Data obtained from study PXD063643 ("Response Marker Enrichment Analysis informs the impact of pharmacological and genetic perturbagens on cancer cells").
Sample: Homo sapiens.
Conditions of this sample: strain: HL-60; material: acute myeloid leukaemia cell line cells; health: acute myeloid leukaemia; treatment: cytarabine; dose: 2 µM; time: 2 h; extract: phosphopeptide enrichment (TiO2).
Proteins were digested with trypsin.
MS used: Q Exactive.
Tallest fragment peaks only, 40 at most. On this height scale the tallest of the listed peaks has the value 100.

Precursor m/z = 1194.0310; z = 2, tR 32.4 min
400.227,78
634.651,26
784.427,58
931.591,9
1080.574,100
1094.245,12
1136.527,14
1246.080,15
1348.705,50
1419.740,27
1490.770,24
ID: EEEGPAGEAAAS(ph)QPQAPTSVPGAR
Confidence: 0.90
Calculated monoisotopic mass: 2386.0438 Da
Error: +1.5 ppm
Bonds covered: 3 of 23
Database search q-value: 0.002
From protein: DNA polymerase epsilon subunit 4 (POLE4, Q9NR33)
Protein positions: 14-37
Annotated peaks:
400.227,78 = y4
634.651,26 = ?
784.427,58 = y8
931.591,9 = ?
1080.574,100 = y11
1094.245,12 = ?
1136.527,14 = ?
1246.080,15 = ?
1348.705,50 = y14-H3PO4
1419.740,27 = y15-H3PO4
1490.770,24 = y16-H3PO4